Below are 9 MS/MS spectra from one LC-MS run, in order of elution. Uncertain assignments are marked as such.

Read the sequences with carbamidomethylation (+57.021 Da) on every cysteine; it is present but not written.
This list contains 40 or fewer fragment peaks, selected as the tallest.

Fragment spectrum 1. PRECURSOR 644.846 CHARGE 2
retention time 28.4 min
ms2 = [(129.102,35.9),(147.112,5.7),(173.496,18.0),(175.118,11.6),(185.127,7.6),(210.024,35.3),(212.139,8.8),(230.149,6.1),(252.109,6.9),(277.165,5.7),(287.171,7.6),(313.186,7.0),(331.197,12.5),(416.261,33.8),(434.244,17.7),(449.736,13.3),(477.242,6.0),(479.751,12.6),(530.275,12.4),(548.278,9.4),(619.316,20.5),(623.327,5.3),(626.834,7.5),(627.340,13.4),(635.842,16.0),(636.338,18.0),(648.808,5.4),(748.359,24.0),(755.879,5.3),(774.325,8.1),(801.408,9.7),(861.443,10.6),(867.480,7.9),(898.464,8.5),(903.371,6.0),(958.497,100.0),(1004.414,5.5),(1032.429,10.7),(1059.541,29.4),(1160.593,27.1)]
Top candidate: KTTPIEAASSGAR
ID confidence: almost certain, 99%
Lower-ranked matches: none in contention
Backbone bonds with an ion: 9 of 12 | Protein match: Hematopoietic lineage cell-specific protein (Hcls1, P49710) | Residues: 224-236 | Protein's organism: Mus musculus
Peak identities: [(175.118, "y1"), (212.139, "b2-H2O"), (230.149, "b2"), (313.186, "b3-H2O"), (331.197, "b3"), (477.242, "y5"), (479.751, "y10 2+"), (530.275, "y11 2+"), (548.278, "y6"), (619.316, "y7"), (635.842, "p-H2O 2+"), (636.338, "p-NH3 2+"), (748.359, "y8"), (861.443, "y9"), (958.497, "y10"), (1059.541, "y11"), (1160.593, "y12")]
Looks chimeric with: RTEEEEEEPPDAQTAAK, 3+, precursor 643.96. Ions: y1 147.112, b6 774.325, y8 801.408, y9 898.464, b7 903.371

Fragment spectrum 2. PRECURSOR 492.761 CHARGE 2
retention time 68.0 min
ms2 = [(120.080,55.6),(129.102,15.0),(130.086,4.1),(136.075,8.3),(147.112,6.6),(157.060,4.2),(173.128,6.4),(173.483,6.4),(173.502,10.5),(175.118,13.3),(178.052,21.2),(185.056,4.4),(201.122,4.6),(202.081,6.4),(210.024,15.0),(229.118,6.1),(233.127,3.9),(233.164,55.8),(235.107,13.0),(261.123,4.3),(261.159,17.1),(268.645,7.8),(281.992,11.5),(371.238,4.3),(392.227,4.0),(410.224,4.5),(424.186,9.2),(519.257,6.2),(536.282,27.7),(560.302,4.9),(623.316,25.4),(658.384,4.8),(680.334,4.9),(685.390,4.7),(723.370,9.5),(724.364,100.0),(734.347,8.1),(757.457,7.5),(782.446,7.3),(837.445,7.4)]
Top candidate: FLTSPTYR
ID confidence: almost certain, 99%
Lower-ranked matches: none in contention
Backbone bonds with an ion: 5 of 7 | Protein match: Regulator of G-protein signaling 19 (Rgs19, Q9CX84) | Residues: 196-203 | Protein's organism: Mus musculus
Peak identities: [(120.080, "imm. F"), (136.075, "imm. Y"), (175.118, "y1"), (233.164, "a2"), (261.159, "b2"), (268.645, "y4 2+"), (410.224, "y7-H2O 2+"), (519.257, "y4-NH3"), (536.282, "y4"), (623.316, "y5"), (724.364, "y6"), (837.445, "y7")]

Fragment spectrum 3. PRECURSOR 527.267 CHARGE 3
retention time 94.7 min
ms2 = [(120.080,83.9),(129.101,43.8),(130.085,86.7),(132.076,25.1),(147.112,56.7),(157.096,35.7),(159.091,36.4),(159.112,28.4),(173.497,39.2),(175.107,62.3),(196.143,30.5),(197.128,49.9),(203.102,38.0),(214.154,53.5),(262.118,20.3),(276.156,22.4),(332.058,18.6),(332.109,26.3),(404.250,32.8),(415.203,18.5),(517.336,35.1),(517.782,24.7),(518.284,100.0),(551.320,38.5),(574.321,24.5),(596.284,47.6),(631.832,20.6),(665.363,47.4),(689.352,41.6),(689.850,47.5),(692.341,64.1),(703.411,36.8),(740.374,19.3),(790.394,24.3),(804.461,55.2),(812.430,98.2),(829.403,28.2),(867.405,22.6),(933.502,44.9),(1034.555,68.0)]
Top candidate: TTDDLTETWLKEK
ID confidence: almost certain, 99%
Lower-ranked matches: none in contention
Backbone bonds with an ion: 11 of 12 | Protein match: Glia maturation factor gamma (Gmfg, Q9ERL7) | Residues: 125-137 | Protein's organism: Mus musculus
Peak identities: [(129.101, "y1-H2O"), (130.085, "y1-NH3"), (147.112, "y1"), (159.091, "imm. W"), (175.107, "a2"), (203.102, "b2"), (276.156, "y2"), (332.109, "int(TDD)"), (404.250, "y3"), (517.336, "y4"), (517.782, "y8 2+"), (574.321, "y9 2+"), (631.832, "y10 2+"), (689.352, "y11 2+"), (689.850, "y11 2+ 13C"), (703.411, "y5"), (790.394, "p 2+"), (804.461, "y6"), (933.502, "y7"), (1034.555, "y8")]

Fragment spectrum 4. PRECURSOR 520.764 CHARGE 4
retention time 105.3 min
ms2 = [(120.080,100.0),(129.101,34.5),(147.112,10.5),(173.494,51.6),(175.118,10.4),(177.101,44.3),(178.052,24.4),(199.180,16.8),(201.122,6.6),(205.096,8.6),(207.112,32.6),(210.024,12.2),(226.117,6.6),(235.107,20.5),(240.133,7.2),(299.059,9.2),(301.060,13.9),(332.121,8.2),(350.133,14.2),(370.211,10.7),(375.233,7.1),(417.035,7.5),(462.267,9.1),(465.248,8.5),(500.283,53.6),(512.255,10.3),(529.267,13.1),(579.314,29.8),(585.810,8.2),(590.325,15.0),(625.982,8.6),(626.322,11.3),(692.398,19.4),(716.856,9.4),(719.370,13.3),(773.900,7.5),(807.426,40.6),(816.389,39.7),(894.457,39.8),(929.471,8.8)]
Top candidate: GFSDKLDFLEGDQKPVER
ID confidence: highly likely, 90%
Lower-ranked matches: none in contention
Backbone bonds with an ion: 6 of 17 | Protein match: Probable rRNA-processing protein EBP2 (Ebna1bp2, Q9D903) | Residues: 205-222 | Protein's organism: Mus musculus
Peak identities: [(120.080, "imm. F"), (175.118, "y1"), (177.101, "a2"), (205.096, "b2"), (332.121, "int(FSD-H2O)"), (350.133, "int(FSD)"), (370.211, "y6-NH3 2+"), (500.283, "y4"), (512.255, "b9 2+"), (529.267, "y9 2+"), (585.810, "y10 2+"), (625.982, "y16 3+"), (716.856, "y12 2+"), (929.471, "y16-H2O 2+")]

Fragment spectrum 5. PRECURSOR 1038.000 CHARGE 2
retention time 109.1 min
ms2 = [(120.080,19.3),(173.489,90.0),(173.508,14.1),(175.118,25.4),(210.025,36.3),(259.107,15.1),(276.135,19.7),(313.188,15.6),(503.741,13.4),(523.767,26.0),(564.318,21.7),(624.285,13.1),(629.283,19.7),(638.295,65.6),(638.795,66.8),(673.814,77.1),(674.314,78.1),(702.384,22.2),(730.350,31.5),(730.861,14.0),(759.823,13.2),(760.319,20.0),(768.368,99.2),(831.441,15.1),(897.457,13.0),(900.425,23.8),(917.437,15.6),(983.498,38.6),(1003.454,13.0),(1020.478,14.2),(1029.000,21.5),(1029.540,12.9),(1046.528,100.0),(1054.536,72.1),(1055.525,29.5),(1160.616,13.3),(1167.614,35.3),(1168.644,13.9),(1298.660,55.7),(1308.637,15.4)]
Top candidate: FQGEDTVMIASKPYAFDR
ID confidence: highly likely, 90%
Lower-ranked matches: none in contention
Backbone bonds with an ion: 7 of 17 | Protein match: Kinesin-1 heavy chain (Kif5b, Q61768) | Residues: 33-50 | Protein's organism: Mus musculus
Peak identities: [(120.080, "imm. F"), (175.118, "y1"), (259.107, "b2-NH3"), (276.135, "b2"), (313.188, "int(SKP)"), (760.319, "b7-NH3"), (768.368, "y6"), (900.425, "y16 2+"), (983.498, "y8"), (1003.454, "b9-H2O"), (1029.000, "p-H2O 2+"), (1054.536, "y9"), (1167.614, "y10"), (1298.660, "y11")]

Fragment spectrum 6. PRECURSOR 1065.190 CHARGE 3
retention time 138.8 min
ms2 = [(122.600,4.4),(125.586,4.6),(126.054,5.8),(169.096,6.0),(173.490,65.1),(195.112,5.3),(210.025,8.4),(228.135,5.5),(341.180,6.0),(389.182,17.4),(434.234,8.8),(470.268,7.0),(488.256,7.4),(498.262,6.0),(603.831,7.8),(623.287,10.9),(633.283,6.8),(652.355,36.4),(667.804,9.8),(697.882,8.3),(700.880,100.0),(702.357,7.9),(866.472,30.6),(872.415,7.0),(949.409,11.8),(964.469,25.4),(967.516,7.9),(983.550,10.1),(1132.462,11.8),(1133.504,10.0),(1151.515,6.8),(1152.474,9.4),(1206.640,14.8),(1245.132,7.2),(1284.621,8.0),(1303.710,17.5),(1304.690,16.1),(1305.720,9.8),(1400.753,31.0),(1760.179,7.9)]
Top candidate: SPGAFDMSGVGGSLAESVGSPPPAATPTPTPPTR
ID confidence: about even, 60%
Lower-ranked matches: none in contention
Peak identities: [(169.096, "int(PA)"), (195.112, "int(PP)"), (341.180, "int(VGSP)"), (470.268, "y4"), (603.831, "y12 2+"), (652.355, "y13 2+"), (700.880, "y14 2+"), (866.472, "y8"), (949.409, "b10"), (967.516, "y9"), (1132.462, "b13-H2O"), (1206.640, "y12"), (1303.710, "y13"), (1400.753, "y14")]

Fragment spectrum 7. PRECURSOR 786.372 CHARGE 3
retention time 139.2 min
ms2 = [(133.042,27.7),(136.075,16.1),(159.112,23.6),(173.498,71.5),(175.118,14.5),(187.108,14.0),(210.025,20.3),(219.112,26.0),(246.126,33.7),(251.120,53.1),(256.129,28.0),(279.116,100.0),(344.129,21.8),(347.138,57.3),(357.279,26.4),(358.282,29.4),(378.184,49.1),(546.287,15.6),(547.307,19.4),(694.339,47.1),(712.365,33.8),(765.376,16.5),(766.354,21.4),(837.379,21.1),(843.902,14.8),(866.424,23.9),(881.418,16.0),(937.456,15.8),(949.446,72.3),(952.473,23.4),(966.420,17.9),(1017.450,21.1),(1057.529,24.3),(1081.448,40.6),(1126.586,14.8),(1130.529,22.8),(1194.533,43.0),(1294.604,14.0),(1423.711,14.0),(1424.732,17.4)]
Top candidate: SVCIPDMMPHIQLADSAEQSK
ID confidence: highly likely, 90%
Lower-ranked matches: none in contention
Backbone bonds with an ion: 5 of 20 | Protein match: Microtubule-actin cross-linking factor 1, isoforms 1/2/3/4 (Macf1, Q9QXZ0) | Residues: 1924-1944 | Protein's organism: Mus musculus
Peak identities: [(133.042, "imm. C(cam)"), (159.112, "a2"), (187.108, "b2"), (246.126, "y4 2+"), (344.129, "int(PDM)"), (347.138, "b3"), (712.365, "y13 2+"), (949.446, "y17 2+"), (1423.711, "y13")]
Looks chimeric with: AFVEVNEEGTEAAAATAGMMTVR, 3+, precursor 785.70. Ions: y1 175.118, b2 219.112, y6 694.339, y7 765.376, y8 866.424, y9 937.456

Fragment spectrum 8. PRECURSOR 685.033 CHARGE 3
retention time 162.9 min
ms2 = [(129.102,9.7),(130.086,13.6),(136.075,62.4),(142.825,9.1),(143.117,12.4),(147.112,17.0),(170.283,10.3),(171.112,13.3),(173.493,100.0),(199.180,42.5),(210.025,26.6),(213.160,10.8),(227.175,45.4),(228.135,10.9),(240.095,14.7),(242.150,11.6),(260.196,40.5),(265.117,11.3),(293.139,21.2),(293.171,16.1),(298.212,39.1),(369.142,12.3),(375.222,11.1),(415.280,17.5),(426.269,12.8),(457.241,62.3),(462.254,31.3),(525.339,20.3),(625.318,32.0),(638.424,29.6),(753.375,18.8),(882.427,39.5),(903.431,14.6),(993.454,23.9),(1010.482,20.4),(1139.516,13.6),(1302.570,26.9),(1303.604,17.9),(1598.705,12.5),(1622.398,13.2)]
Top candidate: LLAIVAGLYEQEQYSDLK
ID confidence: almost certain, 99%
Lower-ranked matches: none in contention
Backbone bonds with an ion: 12 of 17 | Protein match: Rabankyrin-5 (Ankfy1, Q810B6) | Residues: 54-71 | Protein's organism: Mus musculus
Peak identities: [(129.102, "y1-H2O"), (130.086, "y1-NH3"), (136.075, "imm. Y"), (143.117, "int(VA-CO)"), (147.112, "y1"), (171.112, "int(VA)"), (199.180, "a2"), (213.160, "int(IV)"), (227.175, "b2"), (228.135, "int(VAG)"), (242.150, "int(AGL)"), (260.196, "y2"), (298.212, "b3"), (375.222, "y3"), (462.254, "y4"), (625.318, "y5"), (638.424, "b7"), (753.375, "y6"), (993.454, "y8-NH3"), (1010.482, "y8"), (1139.516, "y9"), (1302.570, "y10")]

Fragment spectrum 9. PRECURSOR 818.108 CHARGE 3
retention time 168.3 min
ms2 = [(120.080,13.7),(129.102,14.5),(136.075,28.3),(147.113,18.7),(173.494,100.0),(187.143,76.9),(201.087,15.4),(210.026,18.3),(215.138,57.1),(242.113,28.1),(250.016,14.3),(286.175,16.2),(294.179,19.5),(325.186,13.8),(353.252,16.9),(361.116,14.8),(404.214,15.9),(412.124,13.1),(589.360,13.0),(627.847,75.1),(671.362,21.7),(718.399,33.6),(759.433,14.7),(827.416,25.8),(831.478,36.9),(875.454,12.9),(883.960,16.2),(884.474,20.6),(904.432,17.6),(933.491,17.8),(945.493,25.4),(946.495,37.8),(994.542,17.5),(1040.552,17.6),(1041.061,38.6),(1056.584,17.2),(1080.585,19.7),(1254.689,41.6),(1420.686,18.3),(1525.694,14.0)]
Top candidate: GTTITLVLKEEASDYLELDTIK
ID confidence: highly likely, 90%
Lower-ranked matches: none in contention
Backbone bonds with an ion: 9 of 21 | Protein match: Endoplasmin (Hsp90b1, P08113) | Residues: 244-265 | Protein's organism: Mus musculus
Peak identities: [(129.102, "y1-H2O"), (136.075, "imm. Y"), (147.113, "y1"), (242.113, "b3-H2O"), (286.175, "y5-H2O 2+"), (589.360, "y5"), (718.399, "y6"), (827.416, "y14 2+"), (831.478, "y7"), (875.454, "y15-NH3 2+"), (883.960, "y15 2+"), (933.491, "y16 2+"), (994.542, "y8"), (1040.552, "y18 2+"), (1041.061, "y18 2+ 13C")]

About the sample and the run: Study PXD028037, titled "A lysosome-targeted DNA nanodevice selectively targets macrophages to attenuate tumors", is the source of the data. The sample was sourced from Mus musculus. The enzyme used for digestion was trypsin. For these measurements the instrument was Orbitrap Fusion Lumos and fragmentation was done by HCD.